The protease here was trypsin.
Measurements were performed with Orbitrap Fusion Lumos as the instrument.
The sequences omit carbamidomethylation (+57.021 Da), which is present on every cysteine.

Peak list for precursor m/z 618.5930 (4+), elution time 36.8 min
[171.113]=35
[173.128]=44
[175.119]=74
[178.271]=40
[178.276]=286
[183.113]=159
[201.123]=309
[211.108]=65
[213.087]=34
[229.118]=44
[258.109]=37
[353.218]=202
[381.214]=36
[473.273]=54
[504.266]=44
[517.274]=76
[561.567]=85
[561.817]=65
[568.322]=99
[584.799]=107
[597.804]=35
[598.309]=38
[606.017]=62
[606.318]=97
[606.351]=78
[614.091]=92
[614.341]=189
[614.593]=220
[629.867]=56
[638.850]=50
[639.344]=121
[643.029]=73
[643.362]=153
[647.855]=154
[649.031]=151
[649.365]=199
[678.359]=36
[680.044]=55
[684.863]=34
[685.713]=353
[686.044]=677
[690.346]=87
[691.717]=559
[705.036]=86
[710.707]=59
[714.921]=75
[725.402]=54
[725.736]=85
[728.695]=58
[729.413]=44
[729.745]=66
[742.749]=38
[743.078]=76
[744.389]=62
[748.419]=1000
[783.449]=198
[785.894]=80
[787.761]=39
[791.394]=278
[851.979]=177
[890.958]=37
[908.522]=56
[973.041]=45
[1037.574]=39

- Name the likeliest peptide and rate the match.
  EVGIQEIHHK[Acetyl]VRPYQVELVR (highly likely)

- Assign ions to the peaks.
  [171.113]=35 internal GI
[173.128]=44 ?
[175.119]=74 y1
[178.271]=40 ?
[178.276]=286 ?
[183.113]=159 ?
[201.123]=309 a2
[211.108]=65 b2-H2O
[213.087]=34 ?
[229.118]=44 b2
[258.109]=37 internal QE
[353.218]=202 ?
[381.214]=36 b4-H2O
[473.273]=54 ?
[504.266]=44 ?
[517.274]=76 ?
[561.567]=85 y18++++
[561.817]=65 y18++++ isotope
[568.322]=99 y13+++
[584.799]=107 ?
[597.804]=35 ?
[598.309]=38 b10-H2O++
[606.017]=62 y14+++
[606.318]=97 ?
[606.351]=78 y14+++ isotope
[614.091]=92 precursor-H2O++++
[614.341]=189 precursor-NH3++++
[614.593]=220 precursor-NH3++++ isotope
[629.867]=56 y10++
[638.850]=50 ?
[639.344]=121 ?
[643.029]=73 ?
[643.362]=153 ?
[647.855]=154 b11-H2O++
[649.031]=151 y15+++
[649.365]=199 y15+++ isotope
[678.359]=36 ?
[680.044]=55 ?
[684.863]=34 ?
[685.713]=353 ?
[686.044]=677 ?
[690.346]=87 ?
[691.717]=559 y16+++
[705.036]=86 ?
[710.707]=59 ?
[714.921]=75 y11++
[725.402]=54 ?
[725.736]=85 ?
[728.695]=58 ?
[729.413]=44 y17+++
[729.745]=66 y17+++ isotope
[742.749]=38 ?
[743.078]=76 ?
[744.389]=62 ?
[748.419]=1000 y18+++
[783.449]=198 y12++
[785.894]=80 ?
[787.761]=39 ?
[791.394]=278 ?
[851.979]=177 y13++
[890.958]=37 ?
[908.522]=56 y14++
[973.041]=45 y15++
[1037.574]=39 ?